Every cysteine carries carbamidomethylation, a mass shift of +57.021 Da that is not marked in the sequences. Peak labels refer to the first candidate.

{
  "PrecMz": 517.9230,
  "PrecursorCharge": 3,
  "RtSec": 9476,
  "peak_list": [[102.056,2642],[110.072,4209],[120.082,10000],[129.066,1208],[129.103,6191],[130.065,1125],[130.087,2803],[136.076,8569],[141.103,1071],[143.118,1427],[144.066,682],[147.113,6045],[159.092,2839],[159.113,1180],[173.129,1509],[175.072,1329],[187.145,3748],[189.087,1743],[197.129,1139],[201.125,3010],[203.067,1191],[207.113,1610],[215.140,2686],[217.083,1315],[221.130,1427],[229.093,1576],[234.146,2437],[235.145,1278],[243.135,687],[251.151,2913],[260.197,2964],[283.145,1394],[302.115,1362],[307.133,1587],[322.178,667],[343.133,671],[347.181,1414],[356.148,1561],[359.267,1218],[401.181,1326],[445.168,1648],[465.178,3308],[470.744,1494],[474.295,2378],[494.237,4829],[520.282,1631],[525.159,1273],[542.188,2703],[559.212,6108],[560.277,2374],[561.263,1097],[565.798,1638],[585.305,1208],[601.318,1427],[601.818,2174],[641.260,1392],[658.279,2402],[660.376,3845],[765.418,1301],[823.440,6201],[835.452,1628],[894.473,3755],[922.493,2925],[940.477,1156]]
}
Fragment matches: 147.11 [y1 +K] | 260.20 [y2 +L] | 359.27 [y3 +V] | 474.30 [y4 +D] | 660.38 [y5 +W] | 823.44 [y6 +Y] | 894.47 [y7 +A] | 217.08 [b2 +DT] | 445.17 [b4 +NN] | 559.21 [b5 +N] | 658.28 [b6 +V] | 129.10 [y1-H2O] | 130.09 [y1-NH3] | 322.18 [y5-NH3^2] | 542.19 [b5-NH3] | 641.26 [b6-NH3] | 189.09 [a2] | 401.18 [int. WDV] | 465.18 [int. YWD] | 136.08 [imm(Y)] | 159.09 [imm(W)]
Proposed peptides:
  DTNNNVAYWDVLK, 99%
Chemical formula: C69H102N18O23 | Calculated mass: 1550.7365 Da | Precursor error: +6.9 ppm | Share of listed intensity explained: 45% | Bond coverage: 10 of 12 | Order not shown by the fragments: D1-T2

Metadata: Sample origin: Homo sapiens. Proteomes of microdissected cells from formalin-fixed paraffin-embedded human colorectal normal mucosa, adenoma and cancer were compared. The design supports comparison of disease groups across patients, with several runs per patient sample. Recorded for this sample: material: colorectal tissue, microdissected cells (FFPE); clinical group: adenoma. The sample was digested using trypsin. Fragmented by HCD.